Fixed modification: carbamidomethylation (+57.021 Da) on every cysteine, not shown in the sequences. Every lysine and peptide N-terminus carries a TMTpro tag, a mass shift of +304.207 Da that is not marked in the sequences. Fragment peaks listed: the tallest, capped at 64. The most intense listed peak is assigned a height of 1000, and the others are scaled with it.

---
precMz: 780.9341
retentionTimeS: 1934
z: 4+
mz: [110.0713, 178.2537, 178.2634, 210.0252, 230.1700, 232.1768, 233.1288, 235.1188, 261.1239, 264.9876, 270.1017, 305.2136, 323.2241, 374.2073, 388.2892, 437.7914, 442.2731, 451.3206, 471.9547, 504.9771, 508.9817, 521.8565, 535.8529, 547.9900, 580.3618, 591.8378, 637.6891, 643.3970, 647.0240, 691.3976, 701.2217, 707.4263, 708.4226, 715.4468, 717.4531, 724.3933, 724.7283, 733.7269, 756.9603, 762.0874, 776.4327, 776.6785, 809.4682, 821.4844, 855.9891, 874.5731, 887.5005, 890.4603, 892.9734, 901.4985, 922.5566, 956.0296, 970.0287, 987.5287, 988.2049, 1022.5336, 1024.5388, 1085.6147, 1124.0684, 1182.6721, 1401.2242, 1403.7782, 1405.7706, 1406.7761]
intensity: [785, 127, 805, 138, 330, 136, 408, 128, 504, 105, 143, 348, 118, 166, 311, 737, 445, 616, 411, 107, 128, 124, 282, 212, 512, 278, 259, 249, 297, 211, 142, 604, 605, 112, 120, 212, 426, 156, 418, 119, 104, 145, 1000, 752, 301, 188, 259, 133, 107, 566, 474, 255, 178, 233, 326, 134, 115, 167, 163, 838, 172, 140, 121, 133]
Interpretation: HKPVTNQVECHPYLTQEK (prob. 99%)
Calculated monoisotopic mass: 3119.7008 Da
Intensity explained: 68%
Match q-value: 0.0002
Observed mass: 3119.707 Da
Fragment matches: 110.07 -> H immonium; 233.13 -> internal PY-CO; 235.12 -> internal HP; 261.12 -> internal PY; 305.21 -> cleaved tag; 374.21 -> internal PYL; 437.79 -> b2^2; 442.27 -> b1; 451.32 -> y1; 471.95 -> b7^3; 504.98 -> b8^3; 535.85 -> b4^2; 547.99 -> b9^3; 580.36 -> y2; 591.84 -> y7^2; 643.40 -> b6^2; 647.02 -> b11^3; 691.40 -> y3-NH3; 707.43 -> b7^2; 708.42 -> y3; 733.73 -> b13^3; 756.96 -> b8^2; 776.43 -> precursor-H2O^4; 776.68 -> precursor-NH3^4; 809.47 -> y4; 821.48 -> b9^2; 874.57 -> b2; 901.50 -> b10^2; 922.56 -> y5; 970.03 -> b11^2; 1085.61 -> y6; 1124.07 -> y16^2; 1182.67 -> y7

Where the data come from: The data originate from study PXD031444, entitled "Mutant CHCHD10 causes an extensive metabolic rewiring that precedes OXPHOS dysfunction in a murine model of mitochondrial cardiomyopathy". The sample is from Mus musculus. Experimental condition: material: heart. Digestion enzyme: trypsin. Precursors were fragmented using HCD; instrument: Orbitrap Fusion Lumos.